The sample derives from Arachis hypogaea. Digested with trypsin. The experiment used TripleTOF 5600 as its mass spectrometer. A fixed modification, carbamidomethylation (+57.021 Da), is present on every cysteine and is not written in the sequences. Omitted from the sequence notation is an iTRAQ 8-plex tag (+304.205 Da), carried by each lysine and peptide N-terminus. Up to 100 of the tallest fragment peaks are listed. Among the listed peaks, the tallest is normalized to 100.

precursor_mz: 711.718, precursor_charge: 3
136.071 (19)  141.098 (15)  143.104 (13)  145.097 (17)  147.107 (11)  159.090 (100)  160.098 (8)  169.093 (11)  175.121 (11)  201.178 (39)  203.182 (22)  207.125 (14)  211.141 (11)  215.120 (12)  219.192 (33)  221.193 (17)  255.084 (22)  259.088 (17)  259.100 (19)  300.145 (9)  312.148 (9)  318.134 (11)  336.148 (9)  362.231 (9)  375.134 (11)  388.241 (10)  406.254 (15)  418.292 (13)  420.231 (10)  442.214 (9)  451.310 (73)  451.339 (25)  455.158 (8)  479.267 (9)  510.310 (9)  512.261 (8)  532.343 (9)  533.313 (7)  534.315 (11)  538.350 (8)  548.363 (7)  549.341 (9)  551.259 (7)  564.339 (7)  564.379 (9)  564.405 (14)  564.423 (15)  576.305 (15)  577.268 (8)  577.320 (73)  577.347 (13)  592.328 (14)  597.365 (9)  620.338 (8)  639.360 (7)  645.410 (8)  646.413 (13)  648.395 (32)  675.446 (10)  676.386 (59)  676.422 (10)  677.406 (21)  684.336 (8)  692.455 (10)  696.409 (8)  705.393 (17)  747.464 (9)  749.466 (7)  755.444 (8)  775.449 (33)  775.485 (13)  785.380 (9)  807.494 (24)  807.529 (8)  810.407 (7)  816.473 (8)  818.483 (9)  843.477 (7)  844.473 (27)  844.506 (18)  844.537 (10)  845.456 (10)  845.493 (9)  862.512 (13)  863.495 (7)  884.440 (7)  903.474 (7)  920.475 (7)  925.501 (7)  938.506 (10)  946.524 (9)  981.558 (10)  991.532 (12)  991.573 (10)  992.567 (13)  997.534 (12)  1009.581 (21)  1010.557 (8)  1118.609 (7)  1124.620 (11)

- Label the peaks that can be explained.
  451.310  y1 +K
564.405  y2 +I
692.455  y3 +Q
807.494  y4 +D
938.506  y5 +M
1124.620  y6 +W
406.254  b1 +T
577.320  b3 +GN
676.386  b4 +V
775.449  b5 +V
1009.581  b7 +SF
675.446  y3-17
844.473  b6-18
845.456  b6-17
991.532  b7-18
648.395  a4
747.464  a5
981.558  a7
159.090  imm(W)

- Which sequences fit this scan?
  1. TGNVVSFWMDQIK: confident, 99%

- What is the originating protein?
  SAP domain-containing protein (Ahy_B03g063458, A0A444ZXE2), residues 547 to 559 (other genes whose proteins hold it: 1).

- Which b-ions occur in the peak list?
  b1, b3, b4, b5 and b7.

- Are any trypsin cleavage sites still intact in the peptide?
  It has none.